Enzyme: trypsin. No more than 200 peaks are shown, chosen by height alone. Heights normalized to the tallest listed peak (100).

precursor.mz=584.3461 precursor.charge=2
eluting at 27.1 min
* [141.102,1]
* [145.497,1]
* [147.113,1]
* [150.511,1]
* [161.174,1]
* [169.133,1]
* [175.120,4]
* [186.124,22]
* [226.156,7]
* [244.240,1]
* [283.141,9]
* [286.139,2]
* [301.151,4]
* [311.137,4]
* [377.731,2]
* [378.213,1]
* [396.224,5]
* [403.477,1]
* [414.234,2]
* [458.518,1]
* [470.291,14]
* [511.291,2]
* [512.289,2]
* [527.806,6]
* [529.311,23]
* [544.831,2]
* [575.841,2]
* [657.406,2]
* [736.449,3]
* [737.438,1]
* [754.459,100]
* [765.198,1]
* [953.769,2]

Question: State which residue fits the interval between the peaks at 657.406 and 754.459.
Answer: Measured gap 97.053 versus residue mass 97.053: a match to proline (P).

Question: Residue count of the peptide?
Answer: Residue count: 11.

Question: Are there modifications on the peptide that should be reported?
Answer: No modification to report.

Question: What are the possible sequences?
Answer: LDGKPKPVASR [very strong]

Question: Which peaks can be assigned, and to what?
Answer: 175.120: y1 | 529.311: y5 | 657.406: y6 | 754.459: y7 | 377.731: y7 2+ | 470.291: y9 2+ | 527.806: y10 2+ | 286.139: b3 | 414.234: b4 | 511.291: b5 | 737.438: y7-NH3 | 396.224: b4-H2O | 575.841: precursor-NH3 2+ | 186.124: int. GK | 226.156: int. KP | 301.151: int. DGK

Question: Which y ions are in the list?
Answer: y1, y5, y6, y7, y9 and y10.

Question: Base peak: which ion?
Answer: m/z 754.459, ion y7, the last 7 residues (PKPVASR), charge 1+.

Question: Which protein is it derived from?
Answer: Probable proteasome inhibitor (At3g53970, Q9M330), residues 151 to 161 (not unique: other genes encoding it, 2).

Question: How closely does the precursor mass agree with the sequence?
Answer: Using the theoretical m/z of 584.3459, one obtains an error of +0.4 ppm.